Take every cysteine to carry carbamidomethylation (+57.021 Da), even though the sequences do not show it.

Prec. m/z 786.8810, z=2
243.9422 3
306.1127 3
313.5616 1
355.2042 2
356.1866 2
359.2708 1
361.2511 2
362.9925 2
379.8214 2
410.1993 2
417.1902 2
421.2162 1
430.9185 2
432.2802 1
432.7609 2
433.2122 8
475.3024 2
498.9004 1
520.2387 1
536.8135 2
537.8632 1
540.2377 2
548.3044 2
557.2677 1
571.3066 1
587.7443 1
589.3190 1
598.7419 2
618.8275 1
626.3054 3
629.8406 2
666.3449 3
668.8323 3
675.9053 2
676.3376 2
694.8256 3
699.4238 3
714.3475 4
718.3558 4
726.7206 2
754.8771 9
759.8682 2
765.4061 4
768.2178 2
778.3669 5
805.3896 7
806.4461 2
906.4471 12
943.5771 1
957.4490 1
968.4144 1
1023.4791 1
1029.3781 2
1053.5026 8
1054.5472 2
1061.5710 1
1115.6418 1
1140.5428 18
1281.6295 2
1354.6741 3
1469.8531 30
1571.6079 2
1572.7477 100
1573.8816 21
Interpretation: M[+15.9949]AK[+86.0368]SFTSEDDLVK [highly likely, 90%]
Modified residues: oxidation on M1 and hydroxyisobutyrylation on K3
Cleavages seen: 8 of 12
From protein: AP-3 complex subunit beta-1 (Ap3b1, Q9Z1T1)
Position in protein: 522-534
Taxon: Mus musculus
Order not shown by the fragments: M1-A2, L11-K13
Fragment annotation: parent 1572.7477, y10 1140.5428, y8 906.4471, parent-CH4SO(2+) 754.8771, b3 433.2122, y9 1053.5026, y7 805.3896, parent-NH3(2+) 778.3669, y6 718.3558, y11-H2O(2+) 668.8323, y11 1354.6741, b10-H2O(2+) 598.7419, b4 520.2387, y3 359.2708, y5-H2O 571.3066, y5 589.3190

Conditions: In terms of species, the sample is from Mus musculus. The sample: material: kidney. The proteins were cleaved with trypsin. Data acquired on timsTOF Pro. Multiply charged fragments may be listed at their singly charged m/z, since the data were charge-deconvoluted.